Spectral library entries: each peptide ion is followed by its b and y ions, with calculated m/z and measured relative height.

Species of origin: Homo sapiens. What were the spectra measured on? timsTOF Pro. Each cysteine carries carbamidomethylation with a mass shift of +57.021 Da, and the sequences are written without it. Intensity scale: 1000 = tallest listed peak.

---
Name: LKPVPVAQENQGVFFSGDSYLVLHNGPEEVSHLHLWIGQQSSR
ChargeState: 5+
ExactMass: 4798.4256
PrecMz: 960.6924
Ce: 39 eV
mass_to_charge: [242.1863, 438.3075, 538.8086, 602.8379, 606.3176, 631.3486, 634.4286, 662.3217, 680.8828, 705.4658, 754.4170, 833.5244, 957.4915, 961.4850, 962.5670, 1074.5691, 1076.6099, 1156.0699, 1204.6685, 1211.6279, 1212.6119, 1261.6899, 1324.7120, 1443.7360]
rel: [667, 421, 198, 151, 270, 214, 437, 79, 754, 254, 405, 294, 643, 1000, 365, 198, 262, 87, 198, 246, 71, 87, 71, 198]
annotation: ["b2", "b4", "b10^2", "b11^2", "y10^2", "b12^2", "b6", "y6", "b13^2", "b7", "b14^2", "b8", "b18^2", "y8", "b9", "y9", "b10", "y20^2", "b11", "y10", "y21^2", "b12", "y11", "y25^2"]

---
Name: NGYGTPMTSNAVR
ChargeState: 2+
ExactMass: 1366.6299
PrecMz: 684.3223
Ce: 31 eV
mass_to_charge: [335.1350, 345.2245, 392.1565, 493.2041, 546.2994, 647.3471, 778.3876, 875.4404, 976.4880, 1033.5095, 1196.5729]
rel: [517, 377, 492, 320, 221, 688, 394, 1000, 312, 688, 221]
annotation: ["b3", "y3", "b4", "b5", "y5", "y6", "y7", "y8", "y9", "y10", "y11"]

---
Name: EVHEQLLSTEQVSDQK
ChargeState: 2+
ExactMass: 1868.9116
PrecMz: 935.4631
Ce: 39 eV
mass_to_charge: [477.2303, 495.2198, 576.2988, 623.2784, 704.3574, 849.4465, 936.4785, 1021.4797, 1134.5637, 1166.5688, 1375.7063, 1504.7489]
rel: [354, 723, 1000, 323, 277, 600, 677, 523, 308, 385, 492, 338]
annotation: ["y4", "b4", "y5", "b5", "y6", "b7", "b8", "y9", "y10", "b10", "y12", "y13"]